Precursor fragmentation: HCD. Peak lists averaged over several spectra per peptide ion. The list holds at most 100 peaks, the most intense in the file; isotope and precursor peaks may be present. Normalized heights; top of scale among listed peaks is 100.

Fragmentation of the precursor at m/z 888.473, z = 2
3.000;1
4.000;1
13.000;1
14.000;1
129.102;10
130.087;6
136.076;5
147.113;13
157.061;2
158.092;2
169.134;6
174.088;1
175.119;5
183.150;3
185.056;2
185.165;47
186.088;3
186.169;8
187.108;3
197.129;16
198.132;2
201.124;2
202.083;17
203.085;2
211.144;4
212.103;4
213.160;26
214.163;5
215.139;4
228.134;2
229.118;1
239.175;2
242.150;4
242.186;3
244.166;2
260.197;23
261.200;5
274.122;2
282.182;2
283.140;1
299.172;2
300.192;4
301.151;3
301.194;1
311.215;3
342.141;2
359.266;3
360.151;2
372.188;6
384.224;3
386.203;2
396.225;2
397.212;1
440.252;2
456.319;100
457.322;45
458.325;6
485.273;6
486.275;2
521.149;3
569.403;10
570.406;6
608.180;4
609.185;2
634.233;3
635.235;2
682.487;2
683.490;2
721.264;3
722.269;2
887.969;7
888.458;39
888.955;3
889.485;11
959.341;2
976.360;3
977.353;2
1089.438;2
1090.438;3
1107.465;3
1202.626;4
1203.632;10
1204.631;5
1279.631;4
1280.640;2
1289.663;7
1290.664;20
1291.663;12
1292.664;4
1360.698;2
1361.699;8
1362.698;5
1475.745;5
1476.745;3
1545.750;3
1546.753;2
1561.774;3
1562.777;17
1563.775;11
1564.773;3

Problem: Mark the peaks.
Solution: 129.102 y1-H2O, 130.087 y1-NH3, 147.113 y1, 158.092 internal-NA-CO, 169.134 internal-PV-CO, 174.088 internal-SN-CO, 183.150 internal-IP-CO, 185.165 a2, 186.088 internal-NA, 186.169 a2 iso1, 187.108 internal-VS, 197.129 internal-PV, 198.132 internal-PV iso1, 202.083 internal-SN, 203.085 internal-SN iso1, 211.144 internal-IP, 213.160 b2, 214.163 b2 iso1, 242.186 y2-H2O, 260.197 y2, 261.200 y2 iso1, 282.182 b3-H2O, 283.140 internal-VSN-H2O, 300.192 b3, 301.151 internal-VSN, 301.194 b3 iso1, 359.266 y3, 360.151 internal-SNAS, 372.188 internal-VSNA, 396.225 b4-H2O, 397.212 b4-NH3, 456.319 y4, 457.322 y4 iso1, 458.325 y4 iso2, 485.273 b5, 486.275 b5 iso1, 569.403 y5, 570.406 y5 iso1, 682.487 y6, 683.490 y6 iso1

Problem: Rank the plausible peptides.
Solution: IVSNASCTTNCIIPVIK - secure, 99%

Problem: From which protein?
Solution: D-erythrose-4-phosphate dehydrogenase (epd, P0A9B6), residues 149 to 165.

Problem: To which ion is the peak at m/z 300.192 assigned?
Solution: Peak at m/z 300.192, assigned b3: the first 3 residues (IVS), charge 1+.